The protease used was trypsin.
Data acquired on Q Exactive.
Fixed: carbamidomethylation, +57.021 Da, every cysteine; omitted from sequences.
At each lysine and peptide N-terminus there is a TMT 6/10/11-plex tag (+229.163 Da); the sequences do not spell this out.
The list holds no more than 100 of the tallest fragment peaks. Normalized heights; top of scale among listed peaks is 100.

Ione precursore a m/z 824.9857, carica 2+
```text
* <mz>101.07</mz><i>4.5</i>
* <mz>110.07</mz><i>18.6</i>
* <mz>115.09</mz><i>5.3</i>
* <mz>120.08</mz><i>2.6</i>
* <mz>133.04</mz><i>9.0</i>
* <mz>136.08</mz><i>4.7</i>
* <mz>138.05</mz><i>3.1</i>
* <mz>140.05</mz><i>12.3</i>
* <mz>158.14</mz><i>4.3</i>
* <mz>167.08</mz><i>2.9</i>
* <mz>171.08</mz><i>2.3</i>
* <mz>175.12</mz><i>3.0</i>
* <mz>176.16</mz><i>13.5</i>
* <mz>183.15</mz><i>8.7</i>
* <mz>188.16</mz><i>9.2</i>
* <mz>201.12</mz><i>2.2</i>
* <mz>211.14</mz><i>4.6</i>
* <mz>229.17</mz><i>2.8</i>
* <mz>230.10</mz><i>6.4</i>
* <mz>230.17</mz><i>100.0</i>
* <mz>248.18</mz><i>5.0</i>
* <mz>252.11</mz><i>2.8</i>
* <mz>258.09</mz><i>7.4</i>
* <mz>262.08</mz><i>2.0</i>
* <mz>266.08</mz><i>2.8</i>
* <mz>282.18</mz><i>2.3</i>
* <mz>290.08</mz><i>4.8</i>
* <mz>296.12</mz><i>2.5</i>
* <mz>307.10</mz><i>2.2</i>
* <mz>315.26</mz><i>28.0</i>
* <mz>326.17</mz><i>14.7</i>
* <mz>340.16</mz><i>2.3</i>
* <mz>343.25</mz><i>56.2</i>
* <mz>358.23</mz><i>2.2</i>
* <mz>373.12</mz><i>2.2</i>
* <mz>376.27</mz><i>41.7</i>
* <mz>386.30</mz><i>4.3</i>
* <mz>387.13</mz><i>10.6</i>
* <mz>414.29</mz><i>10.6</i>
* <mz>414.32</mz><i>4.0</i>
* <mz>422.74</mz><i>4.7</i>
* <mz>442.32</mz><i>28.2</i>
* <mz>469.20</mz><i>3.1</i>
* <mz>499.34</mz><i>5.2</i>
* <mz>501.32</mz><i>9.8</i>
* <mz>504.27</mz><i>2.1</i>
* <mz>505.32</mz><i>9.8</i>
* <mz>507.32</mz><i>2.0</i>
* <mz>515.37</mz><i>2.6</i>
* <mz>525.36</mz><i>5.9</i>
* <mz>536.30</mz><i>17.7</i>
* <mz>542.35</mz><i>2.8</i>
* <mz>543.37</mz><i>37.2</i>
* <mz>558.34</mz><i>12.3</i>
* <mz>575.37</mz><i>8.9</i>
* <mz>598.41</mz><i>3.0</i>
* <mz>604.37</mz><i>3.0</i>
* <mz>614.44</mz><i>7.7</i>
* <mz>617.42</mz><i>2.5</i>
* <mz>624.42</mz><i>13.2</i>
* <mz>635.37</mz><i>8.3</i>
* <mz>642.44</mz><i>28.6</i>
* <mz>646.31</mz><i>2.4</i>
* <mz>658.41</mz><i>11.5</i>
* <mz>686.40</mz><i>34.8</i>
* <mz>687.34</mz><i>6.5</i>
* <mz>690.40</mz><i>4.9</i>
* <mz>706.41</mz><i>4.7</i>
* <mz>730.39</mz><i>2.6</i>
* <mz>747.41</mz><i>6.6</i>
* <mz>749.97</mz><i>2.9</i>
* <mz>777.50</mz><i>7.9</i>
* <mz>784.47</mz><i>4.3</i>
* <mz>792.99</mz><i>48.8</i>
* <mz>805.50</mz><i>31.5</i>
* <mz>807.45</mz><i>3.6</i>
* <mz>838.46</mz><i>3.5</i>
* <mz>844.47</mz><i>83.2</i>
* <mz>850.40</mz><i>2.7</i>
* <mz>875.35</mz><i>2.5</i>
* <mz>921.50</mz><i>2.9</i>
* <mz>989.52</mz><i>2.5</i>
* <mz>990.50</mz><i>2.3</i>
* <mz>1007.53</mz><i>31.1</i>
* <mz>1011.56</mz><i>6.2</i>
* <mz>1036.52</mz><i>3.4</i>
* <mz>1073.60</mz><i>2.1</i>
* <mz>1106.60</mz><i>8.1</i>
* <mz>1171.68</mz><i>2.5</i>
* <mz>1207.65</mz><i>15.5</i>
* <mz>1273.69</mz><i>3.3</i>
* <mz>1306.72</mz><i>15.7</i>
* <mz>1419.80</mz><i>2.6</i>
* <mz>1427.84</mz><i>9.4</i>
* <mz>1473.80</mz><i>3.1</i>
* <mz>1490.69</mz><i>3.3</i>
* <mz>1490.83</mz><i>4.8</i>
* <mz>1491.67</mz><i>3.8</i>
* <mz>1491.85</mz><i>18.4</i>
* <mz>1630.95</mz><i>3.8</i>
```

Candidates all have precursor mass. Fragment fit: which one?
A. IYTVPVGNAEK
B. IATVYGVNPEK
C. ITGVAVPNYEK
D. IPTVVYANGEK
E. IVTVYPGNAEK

Answer: E, IVTVYPGNAEK. Ion types: b and y; matched: 8 for A, 6 for B, 6 for C, 6 for D and 17 for E.

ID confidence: confident, 99%
Ions assigned: 136.08 (imm. Y) | 201.12 (int VT) | 230.17 (tag ion) | 315.26 (a(1)) | 340.16 (int PGNA) | 343.25 (b(1)) | 376.27 (y(1)) | 414.32 (a(2)) | 422.74 (y(6)(2+)) | 442.32 (b(2)) | 469.20 (int PGNAE) | 504.27 (y(7)(2+)) | 505.32 (y(2)) | 515.37 (a(3)) | 525.36 (b(3)-H2O) | 543.37 (b(3)) | 558.34 (y(3)-H2O) | 614.44 (a(4)) | 624.42 (b(4)-H2O) | 642.44 (b(4)) | 690.40 (y(4)) | 730.39 (y(5)-NH3) | 747.41 (y(5)) | 777.50 (a(5)) | 805.50 (b(5)) | 844.47 (y(6)) | 989.52 (y(7)-H2O) | 990.50 (y(7)-NH3) | 1007.53 (y(7)) | 1106.60 (y(8)) | 1207.65 (y(9)) | 1273.69 (b(10)) | 1306.72 (y(10))